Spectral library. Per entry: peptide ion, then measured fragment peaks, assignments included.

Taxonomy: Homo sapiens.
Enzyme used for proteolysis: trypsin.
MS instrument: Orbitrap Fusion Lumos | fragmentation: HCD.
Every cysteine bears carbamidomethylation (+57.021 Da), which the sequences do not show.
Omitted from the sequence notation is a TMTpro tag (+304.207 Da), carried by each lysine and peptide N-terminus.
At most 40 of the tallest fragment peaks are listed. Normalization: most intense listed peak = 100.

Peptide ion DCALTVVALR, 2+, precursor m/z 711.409
175.119 / 20 (y1)
230.170 / 7
271.176 / 4 (y2-NH3)
420.241 / 14 (b1)
424.218 / 9
433.223 / 6
451.320 / 5
458.308 / 4 (y4)
473.753 / 17
532.292 / 5
539.734 / 4
651.308 / 7 (b3)
658.424 / 6 (y6)
689.396 / 5
702.403 / 10 (parent-H2O^2)
764.392 / 10 (b4)
809.378 / 7
842.544 / 5 (y8)
847.429 / 8 (b5-H2O)
865.440 / 13 (b5)
881.467 / 5
946.497 / 6 (b6-H2O)
964.508 / 12 (b6)
1002.574 / 42 (y9)
1063.575 / 11 (b7)
1117.601 / 7
1134.611 / 12 (b8)
1192.644 / 14
1243.651 / 5
1244.649 / 5
1246.658 / 5
1247.682 / 6
1248.667 / 4
1249.664 / 7
1260.672 / 39
1261.672 / 65
1264.682 / 65
1266.690 / 100
1292.678 / 5
1295.687 / 5
Certainty: very strong, 99%

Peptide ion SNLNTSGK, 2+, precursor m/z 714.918
178.243 / 10
230.170 / 20
233.180 / 6
305.214 / 11 (tag ion)
392.246 / 10 (b1)
451.319 / 8 (y1)
506.289 / 18 (b2)
508.341 / 13 (y2)
548.374 / 5
591.378 / 7 (a3)
595.373 / 17 (y3)
619.373 / 16 (b3)
649.887 / 19
681.884 / 15
682.840 / 15
682.887 / 17
696.420 / 16 (y4)
705.421 / 6 (a4)
705.912 / 18 (parent-H2O^2)
706.405 / 35 (parent-NH3^2)
733.415 / 20 (b4)
810.463 / 18 (y5)
834.463 / 15 (b5)
903.482 / 5 (b6-H2O)
921.496 / 9 (b6)
923.549 / 9 (y6)
978.514 / 7 (b7)
1037.590 / 13 (y7)
1124.623 / 10
1143.649 / 5
1199.665 / 21
1243.679 / 4
1251.666 / 6
1254.685 / 7
1255.690 / 12
1256.688 / 15
1267.692 / 43
1271.706 / 38
1272.706 / 72
1273.711 / 100
Certainty: very strong, 99%